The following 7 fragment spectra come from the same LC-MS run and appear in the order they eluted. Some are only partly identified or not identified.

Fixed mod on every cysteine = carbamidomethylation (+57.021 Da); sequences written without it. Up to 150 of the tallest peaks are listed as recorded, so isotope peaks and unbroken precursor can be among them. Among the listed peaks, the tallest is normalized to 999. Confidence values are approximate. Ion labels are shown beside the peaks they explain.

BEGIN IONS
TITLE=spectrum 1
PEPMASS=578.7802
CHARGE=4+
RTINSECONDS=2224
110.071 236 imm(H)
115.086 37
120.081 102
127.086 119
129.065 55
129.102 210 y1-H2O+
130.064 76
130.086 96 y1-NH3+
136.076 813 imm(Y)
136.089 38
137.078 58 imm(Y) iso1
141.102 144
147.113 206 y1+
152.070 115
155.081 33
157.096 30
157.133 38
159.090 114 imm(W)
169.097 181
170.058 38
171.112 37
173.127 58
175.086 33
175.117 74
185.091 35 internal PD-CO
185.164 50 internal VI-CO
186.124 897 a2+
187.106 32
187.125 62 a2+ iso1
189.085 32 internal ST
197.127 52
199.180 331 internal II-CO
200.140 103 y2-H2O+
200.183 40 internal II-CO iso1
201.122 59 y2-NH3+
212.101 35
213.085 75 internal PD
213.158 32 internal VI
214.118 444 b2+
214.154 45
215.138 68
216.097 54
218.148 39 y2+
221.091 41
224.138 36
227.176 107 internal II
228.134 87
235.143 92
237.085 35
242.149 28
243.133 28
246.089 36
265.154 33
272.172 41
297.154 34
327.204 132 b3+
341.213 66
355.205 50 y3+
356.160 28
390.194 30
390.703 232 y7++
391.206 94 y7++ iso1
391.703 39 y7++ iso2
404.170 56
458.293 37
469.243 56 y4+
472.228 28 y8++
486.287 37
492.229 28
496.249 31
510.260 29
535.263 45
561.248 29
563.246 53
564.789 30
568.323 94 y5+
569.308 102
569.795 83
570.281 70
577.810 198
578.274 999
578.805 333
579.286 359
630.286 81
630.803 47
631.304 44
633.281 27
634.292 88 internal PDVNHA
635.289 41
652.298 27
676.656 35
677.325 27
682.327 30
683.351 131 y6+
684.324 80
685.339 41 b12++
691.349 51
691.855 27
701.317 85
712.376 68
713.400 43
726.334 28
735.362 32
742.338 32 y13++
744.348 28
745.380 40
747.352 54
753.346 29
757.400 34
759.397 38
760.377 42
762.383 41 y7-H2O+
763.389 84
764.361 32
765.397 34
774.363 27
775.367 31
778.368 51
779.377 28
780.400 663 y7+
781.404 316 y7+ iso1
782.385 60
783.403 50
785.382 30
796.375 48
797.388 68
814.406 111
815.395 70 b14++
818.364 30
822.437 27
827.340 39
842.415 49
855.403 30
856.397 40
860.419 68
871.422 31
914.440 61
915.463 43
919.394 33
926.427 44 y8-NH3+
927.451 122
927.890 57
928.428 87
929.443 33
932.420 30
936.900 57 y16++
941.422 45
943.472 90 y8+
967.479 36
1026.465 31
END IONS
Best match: NVIIW[Dioxidation]GNHSSTQYPDVNHAK
Est. probability: 75%

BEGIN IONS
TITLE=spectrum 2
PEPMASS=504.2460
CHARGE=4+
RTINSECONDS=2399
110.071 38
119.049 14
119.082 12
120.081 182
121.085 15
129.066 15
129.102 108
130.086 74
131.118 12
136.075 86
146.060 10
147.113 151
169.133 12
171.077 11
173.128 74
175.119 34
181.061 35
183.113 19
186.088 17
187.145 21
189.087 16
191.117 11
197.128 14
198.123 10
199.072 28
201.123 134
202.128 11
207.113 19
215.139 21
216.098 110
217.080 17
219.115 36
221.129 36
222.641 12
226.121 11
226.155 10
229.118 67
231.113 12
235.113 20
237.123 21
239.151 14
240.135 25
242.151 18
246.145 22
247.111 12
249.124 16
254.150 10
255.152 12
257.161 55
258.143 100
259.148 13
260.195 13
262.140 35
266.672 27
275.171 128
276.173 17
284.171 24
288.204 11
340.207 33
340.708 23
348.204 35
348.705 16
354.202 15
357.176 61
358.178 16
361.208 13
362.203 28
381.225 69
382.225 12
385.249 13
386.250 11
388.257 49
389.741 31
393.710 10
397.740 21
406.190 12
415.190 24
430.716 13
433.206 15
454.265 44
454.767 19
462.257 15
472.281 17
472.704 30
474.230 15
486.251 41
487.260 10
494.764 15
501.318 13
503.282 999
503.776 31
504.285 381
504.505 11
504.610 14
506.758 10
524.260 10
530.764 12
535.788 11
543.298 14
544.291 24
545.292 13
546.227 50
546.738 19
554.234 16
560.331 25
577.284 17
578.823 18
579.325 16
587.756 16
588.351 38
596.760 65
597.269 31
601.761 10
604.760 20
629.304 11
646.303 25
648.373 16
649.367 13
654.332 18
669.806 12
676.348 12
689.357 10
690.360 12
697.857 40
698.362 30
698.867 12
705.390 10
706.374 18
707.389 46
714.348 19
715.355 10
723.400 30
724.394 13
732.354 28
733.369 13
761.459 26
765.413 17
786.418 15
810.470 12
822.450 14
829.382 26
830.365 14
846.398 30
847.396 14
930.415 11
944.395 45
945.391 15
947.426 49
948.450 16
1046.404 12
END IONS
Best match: unassigned

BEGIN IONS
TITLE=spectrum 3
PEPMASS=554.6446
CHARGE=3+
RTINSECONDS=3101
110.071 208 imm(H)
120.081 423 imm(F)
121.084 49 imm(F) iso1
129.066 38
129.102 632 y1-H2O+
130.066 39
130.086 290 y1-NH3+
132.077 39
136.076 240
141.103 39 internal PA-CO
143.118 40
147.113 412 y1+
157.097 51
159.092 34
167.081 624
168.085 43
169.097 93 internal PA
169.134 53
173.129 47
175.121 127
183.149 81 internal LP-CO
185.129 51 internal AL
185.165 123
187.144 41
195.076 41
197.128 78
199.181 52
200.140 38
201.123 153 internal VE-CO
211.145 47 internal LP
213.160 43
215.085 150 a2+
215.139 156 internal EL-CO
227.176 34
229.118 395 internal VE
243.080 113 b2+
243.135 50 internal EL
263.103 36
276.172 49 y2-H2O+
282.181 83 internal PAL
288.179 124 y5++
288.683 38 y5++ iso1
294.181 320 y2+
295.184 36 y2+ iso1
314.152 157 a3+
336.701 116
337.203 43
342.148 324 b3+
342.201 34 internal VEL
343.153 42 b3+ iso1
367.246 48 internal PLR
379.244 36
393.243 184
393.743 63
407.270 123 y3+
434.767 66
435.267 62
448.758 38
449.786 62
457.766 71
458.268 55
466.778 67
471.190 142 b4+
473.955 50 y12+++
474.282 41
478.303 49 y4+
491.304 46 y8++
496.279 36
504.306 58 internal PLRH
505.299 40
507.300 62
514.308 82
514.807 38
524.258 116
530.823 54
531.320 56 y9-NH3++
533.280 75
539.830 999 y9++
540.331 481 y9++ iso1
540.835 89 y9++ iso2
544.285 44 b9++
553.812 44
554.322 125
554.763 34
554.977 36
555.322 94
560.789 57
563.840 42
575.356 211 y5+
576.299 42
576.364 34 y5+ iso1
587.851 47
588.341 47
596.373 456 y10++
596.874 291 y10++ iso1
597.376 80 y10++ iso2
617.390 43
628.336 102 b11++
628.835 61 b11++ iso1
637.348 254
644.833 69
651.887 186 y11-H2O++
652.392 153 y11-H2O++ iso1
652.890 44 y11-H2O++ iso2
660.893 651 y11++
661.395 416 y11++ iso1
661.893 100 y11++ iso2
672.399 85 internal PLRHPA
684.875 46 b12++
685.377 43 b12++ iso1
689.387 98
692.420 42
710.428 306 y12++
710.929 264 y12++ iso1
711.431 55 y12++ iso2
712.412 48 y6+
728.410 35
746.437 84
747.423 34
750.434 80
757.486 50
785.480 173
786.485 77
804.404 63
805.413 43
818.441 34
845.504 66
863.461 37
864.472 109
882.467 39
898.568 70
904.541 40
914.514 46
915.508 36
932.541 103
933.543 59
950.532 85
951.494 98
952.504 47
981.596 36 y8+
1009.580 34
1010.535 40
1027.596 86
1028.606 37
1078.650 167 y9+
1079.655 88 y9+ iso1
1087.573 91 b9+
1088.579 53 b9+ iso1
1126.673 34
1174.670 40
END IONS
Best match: [Glu->pyro-Glu]-EMVELPLRHPALFK
Est. probability: 75%

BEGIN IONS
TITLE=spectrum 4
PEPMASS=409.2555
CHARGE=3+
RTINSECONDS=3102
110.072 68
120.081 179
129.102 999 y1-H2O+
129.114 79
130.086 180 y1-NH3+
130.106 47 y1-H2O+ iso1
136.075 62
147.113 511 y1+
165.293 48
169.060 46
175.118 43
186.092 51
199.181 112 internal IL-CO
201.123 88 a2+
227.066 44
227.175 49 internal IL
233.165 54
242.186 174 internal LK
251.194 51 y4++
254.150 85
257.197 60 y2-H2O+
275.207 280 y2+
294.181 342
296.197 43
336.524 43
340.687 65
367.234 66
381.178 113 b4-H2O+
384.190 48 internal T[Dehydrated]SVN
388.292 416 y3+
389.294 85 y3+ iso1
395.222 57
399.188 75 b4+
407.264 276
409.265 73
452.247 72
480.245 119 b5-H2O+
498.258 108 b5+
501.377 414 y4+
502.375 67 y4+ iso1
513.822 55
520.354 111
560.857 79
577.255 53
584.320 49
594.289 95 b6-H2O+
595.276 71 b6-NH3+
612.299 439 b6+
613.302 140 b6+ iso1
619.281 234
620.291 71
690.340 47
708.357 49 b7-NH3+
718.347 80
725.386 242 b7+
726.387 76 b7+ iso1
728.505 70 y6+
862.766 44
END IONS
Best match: DLT[Dehydrated]SVNILLKK
Est. probability: 45%
Lower-ranked matches: DLTS[Dehydrated]VNILLKK - 25%; D[Dehydrated]LTSVNILLKK - 15%
Same sequence; the site is what is uncertain.

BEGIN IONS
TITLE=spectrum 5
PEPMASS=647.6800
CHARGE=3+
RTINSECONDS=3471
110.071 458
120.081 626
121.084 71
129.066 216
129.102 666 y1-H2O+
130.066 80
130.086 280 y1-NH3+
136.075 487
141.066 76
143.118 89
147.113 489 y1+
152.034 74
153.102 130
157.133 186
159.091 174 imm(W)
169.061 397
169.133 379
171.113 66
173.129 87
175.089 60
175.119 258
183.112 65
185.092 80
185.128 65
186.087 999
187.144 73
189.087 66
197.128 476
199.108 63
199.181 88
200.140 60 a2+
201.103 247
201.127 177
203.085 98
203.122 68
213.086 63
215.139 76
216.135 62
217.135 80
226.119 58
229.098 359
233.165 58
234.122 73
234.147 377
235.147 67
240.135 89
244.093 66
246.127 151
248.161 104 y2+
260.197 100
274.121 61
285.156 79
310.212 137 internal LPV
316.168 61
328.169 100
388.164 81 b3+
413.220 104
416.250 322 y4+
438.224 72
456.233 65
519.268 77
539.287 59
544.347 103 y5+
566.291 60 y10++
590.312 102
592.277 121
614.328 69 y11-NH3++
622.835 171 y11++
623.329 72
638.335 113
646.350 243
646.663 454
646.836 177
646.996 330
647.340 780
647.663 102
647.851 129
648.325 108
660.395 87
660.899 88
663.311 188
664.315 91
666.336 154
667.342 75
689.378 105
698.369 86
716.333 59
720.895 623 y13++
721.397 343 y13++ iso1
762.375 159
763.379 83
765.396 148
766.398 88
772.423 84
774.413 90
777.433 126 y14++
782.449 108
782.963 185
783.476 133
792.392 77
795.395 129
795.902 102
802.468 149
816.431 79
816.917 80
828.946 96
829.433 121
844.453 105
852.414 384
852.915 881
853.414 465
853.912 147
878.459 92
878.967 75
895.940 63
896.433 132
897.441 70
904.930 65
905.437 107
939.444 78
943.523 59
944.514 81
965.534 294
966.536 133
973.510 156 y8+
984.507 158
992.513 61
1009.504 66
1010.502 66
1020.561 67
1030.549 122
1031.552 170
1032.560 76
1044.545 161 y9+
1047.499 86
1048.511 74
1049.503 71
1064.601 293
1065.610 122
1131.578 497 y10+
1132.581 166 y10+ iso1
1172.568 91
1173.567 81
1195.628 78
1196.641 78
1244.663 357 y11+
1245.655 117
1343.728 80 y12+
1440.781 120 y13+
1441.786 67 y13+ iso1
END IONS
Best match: QVCLPVISAENWKPATK
Est. probability: 99%
Modified residues: only the fixed ones
Backbone bonds with an ion: 11 of 16

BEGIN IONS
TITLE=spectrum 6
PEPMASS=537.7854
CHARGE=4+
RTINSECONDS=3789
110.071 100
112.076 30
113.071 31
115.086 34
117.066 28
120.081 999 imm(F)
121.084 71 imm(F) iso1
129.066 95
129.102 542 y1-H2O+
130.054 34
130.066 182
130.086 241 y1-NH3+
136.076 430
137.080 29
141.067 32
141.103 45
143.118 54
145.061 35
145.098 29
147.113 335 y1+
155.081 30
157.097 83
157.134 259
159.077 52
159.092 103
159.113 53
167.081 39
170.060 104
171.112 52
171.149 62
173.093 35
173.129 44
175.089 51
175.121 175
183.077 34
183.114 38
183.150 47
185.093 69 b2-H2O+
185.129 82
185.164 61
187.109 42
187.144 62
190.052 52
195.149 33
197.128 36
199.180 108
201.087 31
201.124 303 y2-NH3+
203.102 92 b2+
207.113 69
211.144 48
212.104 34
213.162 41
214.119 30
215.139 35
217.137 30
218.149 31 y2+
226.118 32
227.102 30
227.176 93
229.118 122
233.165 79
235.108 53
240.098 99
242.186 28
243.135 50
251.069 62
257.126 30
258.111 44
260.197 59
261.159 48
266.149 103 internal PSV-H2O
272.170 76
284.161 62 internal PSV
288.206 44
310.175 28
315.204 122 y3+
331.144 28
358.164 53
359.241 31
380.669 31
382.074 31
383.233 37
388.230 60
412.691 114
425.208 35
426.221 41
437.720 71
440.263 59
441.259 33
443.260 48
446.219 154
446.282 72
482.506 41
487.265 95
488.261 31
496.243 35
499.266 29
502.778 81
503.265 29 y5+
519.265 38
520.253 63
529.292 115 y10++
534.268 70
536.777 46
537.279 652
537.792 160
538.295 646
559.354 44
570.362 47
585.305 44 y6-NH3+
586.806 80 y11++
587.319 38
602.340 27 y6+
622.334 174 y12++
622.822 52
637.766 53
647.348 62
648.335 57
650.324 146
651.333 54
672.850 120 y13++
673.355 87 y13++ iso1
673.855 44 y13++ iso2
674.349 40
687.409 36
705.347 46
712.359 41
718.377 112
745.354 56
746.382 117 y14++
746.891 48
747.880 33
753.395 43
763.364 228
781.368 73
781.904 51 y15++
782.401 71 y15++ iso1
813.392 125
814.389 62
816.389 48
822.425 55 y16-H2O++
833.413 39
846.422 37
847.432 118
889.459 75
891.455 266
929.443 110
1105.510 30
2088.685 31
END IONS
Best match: TTPSVVAFTADGERLVGMPAK as its M+1 isotope
Est. probability: 90%
Modified residues: none
Backbone bonds with an ion: 12 of 20

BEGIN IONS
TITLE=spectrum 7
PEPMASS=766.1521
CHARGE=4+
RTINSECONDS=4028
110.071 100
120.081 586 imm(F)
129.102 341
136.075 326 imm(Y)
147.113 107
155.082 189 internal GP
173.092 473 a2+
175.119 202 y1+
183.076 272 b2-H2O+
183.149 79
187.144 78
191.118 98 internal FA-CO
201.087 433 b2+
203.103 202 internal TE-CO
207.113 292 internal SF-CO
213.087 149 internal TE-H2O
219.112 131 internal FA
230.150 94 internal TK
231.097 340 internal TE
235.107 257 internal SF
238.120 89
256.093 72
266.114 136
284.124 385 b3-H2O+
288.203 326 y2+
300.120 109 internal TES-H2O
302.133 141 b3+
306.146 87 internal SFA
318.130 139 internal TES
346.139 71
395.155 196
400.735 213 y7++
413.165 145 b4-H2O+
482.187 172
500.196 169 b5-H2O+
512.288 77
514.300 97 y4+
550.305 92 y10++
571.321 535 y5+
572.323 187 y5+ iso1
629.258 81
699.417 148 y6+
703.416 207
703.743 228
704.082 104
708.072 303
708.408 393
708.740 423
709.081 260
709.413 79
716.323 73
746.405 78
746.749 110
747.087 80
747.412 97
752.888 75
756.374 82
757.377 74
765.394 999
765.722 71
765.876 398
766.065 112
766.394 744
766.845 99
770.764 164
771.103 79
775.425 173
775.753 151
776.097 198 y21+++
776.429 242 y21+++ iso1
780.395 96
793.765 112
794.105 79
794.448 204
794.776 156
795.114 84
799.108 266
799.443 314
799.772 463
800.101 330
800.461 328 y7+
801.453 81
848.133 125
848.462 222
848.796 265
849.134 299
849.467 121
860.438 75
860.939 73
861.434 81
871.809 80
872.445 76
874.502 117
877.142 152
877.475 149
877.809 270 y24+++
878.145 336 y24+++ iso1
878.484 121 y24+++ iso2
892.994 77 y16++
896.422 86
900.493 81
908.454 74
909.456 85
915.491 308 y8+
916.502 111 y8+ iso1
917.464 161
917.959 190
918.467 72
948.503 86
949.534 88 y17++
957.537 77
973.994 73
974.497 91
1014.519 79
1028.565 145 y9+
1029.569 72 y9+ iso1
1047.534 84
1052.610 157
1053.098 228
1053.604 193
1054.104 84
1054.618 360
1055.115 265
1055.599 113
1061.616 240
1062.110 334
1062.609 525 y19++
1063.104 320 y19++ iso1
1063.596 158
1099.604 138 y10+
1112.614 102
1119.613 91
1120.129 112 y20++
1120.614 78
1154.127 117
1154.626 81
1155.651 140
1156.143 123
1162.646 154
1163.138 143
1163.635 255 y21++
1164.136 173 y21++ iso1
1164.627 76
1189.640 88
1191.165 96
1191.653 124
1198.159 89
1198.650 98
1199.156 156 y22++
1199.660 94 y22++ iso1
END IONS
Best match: EATESFASDP[Oxidation]ILYRPVAVALDTKGPEIR
Est. probability: 50%
Lower-ranked matches: EATESFASDPILYRP[Oxidation]VAVALDTKGPEIR - 15%
Same sequence; the site is what is uncertain.

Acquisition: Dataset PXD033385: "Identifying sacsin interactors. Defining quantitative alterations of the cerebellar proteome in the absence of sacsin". Species in the dataset: Homo sapiens and Mus musculus. Mouse cerebellum lysed in 8 M urea, in-solution trypsin digestion, label-free nLC-ESI-MS/MS on Orbitrap Exploris 480; sacsin immunoprecipitation eluates from differentiated SH-SY5Y cells analysed on Q Exactive HF. Sample conditions: strain: C57BL/6; material: cerebellum; genotype: Sacs knockout; extract: whole tissue lysate (8 M urea); method: Orbitrap Exploris 480. Protease: trypsin. Fragment ions were generated by HCD.